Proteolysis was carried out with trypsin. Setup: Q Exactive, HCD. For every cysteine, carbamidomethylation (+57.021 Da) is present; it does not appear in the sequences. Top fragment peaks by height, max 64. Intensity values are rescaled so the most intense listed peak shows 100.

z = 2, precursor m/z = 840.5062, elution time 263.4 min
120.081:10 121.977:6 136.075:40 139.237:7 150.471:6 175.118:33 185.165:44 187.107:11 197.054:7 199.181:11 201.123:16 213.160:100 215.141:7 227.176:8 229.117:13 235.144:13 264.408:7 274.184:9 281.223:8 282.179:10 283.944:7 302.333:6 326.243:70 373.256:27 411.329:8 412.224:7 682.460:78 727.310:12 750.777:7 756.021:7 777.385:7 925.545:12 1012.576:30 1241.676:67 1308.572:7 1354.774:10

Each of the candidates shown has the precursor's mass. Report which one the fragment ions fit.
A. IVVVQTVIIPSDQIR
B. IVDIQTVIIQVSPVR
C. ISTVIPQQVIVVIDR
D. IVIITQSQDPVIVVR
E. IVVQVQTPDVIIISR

(D)
Count the b and y ions that match: 2 for A, 3 for B, 2 for C, 10 for D and 2 for E.

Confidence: 0.99
Matched peaks: 175.12 (y1 +R), 274.18 (y2 +V), 373.26 (y3 +V), 682.46 (y6 +PVI), 925.55 (y8 +QD), 1012.58 (y9 +S), 1241.68 (y11 +TQ), 1354.77 (y12 +I), 213.16 (b2 +IV), 326.24 (b3 +I), 185.17 (a2), 199.18 (II-CO internal), 215.14 (IT internal), 227.18 (II internal)